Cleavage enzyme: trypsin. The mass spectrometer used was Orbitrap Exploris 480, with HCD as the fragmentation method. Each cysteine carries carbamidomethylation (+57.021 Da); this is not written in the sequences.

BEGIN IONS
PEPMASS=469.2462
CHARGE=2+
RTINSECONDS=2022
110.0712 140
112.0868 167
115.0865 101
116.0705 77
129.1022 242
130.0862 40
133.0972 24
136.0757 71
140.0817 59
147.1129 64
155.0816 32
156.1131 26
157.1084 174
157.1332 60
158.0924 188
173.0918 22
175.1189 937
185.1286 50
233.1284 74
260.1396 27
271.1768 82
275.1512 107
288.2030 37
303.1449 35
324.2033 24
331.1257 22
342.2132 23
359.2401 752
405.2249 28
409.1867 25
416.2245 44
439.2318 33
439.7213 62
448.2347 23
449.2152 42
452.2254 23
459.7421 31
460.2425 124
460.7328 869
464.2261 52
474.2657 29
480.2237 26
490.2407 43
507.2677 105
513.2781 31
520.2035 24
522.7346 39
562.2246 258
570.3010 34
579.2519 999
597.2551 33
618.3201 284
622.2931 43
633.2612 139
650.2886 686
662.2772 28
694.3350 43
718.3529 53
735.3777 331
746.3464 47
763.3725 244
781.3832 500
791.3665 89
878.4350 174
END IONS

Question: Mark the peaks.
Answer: Imm-R-NH3 at 112.09, Imm-Y at 136.08, y1-H2O at 157.11, int AI-CO at 157.13, y1-NH3 at 158.09, y1 at 175.12, int AI at 185.13, y2-NH3 at 271.18, y2 at 288.20, b2-NH3 at 303.14, int GSDA at 331.13, y3-NH3 at 342.21, y3 at 359.24, precursor-H2O²⁺ at 460.24, precursor-NH3²⁺ at 460.73, b4 at 464.23, y4 at 474.27, b5-NH3 at 562.22, b5 at 579.25, y6 at 618.32, a6 at 622.29, b6-NH3 at 633.26, b6 at 650.29, a7 at 735.38, b7-NH3 at 746.35, b7 at 763.37, y7 at 781.38

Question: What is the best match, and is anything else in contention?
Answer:
1. RYGSDAIR | 99%

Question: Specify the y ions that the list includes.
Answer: y1, y2, y3, y4, y6 and y7.

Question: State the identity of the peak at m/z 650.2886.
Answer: Identity of m/z 650.2886: b6 - the first 6 residues (RYGSDA), charge 1+.